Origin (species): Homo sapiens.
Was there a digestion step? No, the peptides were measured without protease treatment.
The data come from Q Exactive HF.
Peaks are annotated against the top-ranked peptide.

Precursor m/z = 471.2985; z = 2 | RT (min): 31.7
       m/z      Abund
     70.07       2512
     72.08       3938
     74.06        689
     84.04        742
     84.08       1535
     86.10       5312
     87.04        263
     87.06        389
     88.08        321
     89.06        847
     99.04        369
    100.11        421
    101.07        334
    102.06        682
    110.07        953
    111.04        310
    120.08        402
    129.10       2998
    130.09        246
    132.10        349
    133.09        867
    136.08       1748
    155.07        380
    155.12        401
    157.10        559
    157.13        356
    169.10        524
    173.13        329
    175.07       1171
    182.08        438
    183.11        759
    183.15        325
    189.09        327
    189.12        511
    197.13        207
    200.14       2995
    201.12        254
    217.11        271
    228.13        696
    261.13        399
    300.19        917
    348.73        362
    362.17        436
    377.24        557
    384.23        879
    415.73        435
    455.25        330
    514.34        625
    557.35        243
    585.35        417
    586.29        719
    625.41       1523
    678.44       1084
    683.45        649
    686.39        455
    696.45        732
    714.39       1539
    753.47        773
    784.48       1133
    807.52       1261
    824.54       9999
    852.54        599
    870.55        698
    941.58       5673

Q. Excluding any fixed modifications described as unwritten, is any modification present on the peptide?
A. No, there is none to report.

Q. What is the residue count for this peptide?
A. 9 residues.

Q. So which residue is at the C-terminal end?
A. Alanine, A.

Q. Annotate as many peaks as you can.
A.
- y2 +VA, 189.12
- b2 +NL, 228.13
- b3 +R, 384.23
- b5 +LK, 625.41
- b6 +A, 696.45
- b6^2, 348.73
- b7 +G, 753.47
- b7^2, 377.24
- b8 +V, 852.54
- b6-H2O, 678.44
- a1, 87.06
- a2, 200.14
- a8, 824.54
- p, 941.58
- imm. V, 72.08
- imm. K-NH3, 84.08
- imm. L/I, 86.10

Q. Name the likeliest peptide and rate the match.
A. {"NLRLKAGVA": "99%"}

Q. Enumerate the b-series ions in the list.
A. b2, b3, b5, b6, b7 and b8.

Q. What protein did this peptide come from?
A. Plectin (PLEC, Q15149), residues 626 to 634.